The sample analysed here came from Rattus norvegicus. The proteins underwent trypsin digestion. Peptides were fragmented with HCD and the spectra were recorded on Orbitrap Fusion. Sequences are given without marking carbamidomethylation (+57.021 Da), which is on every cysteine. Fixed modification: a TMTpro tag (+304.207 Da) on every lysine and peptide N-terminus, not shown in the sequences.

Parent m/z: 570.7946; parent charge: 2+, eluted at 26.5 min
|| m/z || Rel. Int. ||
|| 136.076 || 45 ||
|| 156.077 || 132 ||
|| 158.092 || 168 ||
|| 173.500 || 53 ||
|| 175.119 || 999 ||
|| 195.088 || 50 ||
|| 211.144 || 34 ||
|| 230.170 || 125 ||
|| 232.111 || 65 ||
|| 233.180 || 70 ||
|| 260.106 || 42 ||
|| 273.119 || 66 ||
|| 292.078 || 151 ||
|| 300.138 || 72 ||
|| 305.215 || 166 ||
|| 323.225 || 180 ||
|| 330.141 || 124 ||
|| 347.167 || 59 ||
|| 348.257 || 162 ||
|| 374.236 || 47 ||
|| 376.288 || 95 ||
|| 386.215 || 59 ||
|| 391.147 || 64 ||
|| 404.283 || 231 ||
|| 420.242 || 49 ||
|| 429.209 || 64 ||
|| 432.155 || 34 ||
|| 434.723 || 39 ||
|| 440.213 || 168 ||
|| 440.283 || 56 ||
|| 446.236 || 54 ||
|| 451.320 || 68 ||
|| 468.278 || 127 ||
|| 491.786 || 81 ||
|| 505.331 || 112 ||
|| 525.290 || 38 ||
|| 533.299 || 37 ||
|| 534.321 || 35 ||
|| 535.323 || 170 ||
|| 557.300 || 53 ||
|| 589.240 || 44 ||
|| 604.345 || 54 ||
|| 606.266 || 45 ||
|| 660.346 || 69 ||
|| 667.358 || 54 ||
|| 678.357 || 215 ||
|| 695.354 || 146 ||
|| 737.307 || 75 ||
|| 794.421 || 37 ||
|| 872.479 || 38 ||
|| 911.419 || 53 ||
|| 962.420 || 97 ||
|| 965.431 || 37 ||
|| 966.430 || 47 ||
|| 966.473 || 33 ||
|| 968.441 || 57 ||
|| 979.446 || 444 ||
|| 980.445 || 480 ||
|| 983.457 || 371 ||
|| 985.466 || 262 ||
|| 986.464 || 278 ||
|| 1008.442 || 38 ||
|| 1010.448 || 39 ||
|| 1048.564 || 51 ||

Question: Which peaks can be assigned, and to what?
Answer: y1-NH3 = 158.09, y1 = 175.12, y2-NH3 = 273.12, whole tag = 305.22, y3-NH3 = 330.14, y3 = 347.17, a1 = 376.29, MCV internal = 391.15, b1 = 404.28, y4-NH3 = 429.21, CVGD internal = 432.16, y4 = 446.24, b2 = 535.32, y5-NH3 = 589.24, y5 = 606.27, a3 = 667.36, b3 = 695.35, y6 = 737.31, b4 = 794.42, b6 = 966.47

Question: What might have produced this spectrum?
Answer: VMCVGDR
Assignment confidence: 0.99

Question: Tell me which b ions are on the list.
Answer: b1, b2, b3, b4 and b6.

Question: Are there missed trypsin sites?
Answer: Missed sites: 0.

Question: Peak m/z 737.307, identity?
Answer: The m/z 737.307 peak is y6, meaning the last 6 residues (MCVGDR), charge 1+.

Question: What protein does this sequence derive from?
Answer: RAB24, member RAS oncogene family (Rab24, A0A096MKB0), residues 49 to 55.